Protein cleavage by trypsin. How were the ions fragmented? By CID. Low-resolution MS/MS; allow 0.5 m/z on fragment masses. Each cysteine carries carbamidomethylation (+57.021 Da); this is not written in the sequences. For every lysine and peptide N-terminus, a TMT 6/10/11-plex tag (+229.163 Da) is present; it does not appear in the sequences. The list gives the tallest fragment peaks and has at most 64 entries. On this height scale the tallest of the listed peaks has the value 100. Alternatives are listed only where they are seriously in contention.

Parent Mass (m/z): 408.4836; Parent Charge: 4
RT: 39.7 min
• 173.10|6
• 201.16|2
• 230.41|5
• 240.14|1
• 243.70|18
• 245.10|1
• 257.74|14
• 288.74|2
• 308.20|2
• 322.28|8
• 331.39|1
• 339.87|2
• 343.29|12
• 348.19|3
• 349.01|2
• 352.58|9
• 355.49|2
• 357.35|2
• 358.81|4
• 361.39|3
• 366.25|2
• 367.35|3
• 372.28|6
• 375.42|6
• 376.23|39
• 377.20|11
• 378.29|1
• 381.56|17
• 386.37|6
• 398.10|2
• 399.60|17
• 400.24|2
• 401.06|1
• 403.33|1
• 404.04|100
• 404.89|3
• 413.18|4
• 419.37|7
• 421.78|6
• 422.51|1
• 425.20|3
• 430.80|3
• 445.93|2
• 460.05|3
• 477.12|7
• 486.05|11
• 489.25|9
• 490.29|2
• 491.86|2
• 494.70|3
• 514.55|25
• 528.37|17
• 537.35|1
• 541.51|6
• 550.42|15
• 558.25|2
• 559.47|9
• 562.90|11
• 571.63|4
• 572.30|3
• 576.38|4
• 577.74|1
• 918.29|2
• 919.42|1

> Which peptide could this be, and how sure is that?
1. FHEQFHSLK	high, 99%

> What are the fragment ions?
b2(2+) at 257.74 | b3(2+) at 322.28 | b6(3+) at 352.58 | y1 at 376.23 | b7(3+) at 381.56 | b4(2+) at 386.37 | parent-H2O(4+) at 404.04 | y5(2+) at 430.80 | y2 at 489.25 | y2 iso1 at 490.29 | y6(2+) at 494.70 | b6(2+) at 528.37 | y7-H2O(2+) at 550.42 | y3-H2O at 558.25 | y7(2+) at 559.47 | b7-H2O(2+) at 562.90 | y3 at 576.38 | b5 at 918.29 | b5 iso1 at 919.42